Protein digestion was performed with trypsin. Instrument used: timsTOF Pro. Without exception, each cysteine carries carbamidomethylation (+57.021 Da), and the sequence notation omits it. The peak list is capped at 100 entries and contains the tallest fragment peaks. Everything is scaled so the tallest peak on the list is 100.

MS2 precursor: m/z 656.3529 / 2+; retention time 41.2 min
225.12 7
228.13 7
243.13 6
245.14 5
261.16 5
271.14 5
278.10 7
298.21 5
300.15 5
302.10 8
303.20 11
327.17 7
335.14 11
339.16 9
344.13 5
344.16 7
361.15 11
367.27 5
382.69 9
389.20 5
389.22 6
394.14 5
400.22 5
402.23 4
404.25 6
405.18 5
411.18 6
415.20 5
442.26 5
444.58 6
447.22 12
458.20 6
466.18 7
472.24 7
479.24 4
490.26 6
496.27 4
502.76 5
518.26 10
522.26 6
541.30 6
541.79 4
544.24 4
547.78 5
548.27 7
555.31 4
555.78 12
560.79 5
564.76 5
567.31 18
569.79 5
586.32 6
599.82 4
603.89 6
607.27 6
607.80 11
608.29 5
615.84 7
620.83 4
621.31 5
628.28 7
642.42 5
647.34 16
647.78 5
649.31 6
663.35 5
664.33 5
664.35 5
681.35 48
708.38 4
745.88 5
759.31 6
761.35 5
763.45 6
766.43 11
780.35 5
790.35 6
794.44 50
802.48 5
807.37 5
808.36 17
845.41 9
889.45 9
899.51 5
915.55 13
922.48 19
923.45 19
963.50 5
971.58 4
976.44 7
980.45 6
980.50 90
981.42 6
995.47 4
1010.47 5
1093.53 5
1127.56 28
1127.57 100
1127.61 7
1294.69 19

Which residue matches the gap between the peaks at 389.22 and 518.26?
Observed difference: 129.04. Matching residue: glutamate (E). Residue mass: 129.04.

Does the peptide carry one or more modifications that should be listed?
No reportable modification.

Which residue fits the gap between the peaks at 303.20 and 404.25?
gap=101.05; residue=threonine (T); residue mass=101.05

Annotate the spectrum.
300.15	GEL internal
303.20	y(3)
389.22	b(4)
404.25	y(4)
447.22	LFGE internal
518.26	b(5)
555.78	y(10)-17(2+)
567.31	y(5)
620.83	y(11)(2+)
647.34	p-18(2+)
663.35	y(6)-18
664.33	y(6)-17
681.35	y(6)
794.44	y(7)
980.50	y(9)
1127.57	y(10)

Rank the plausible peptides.
ALFGELNYTVGK
Assignment confidence: 0.99
Alternative assignments: -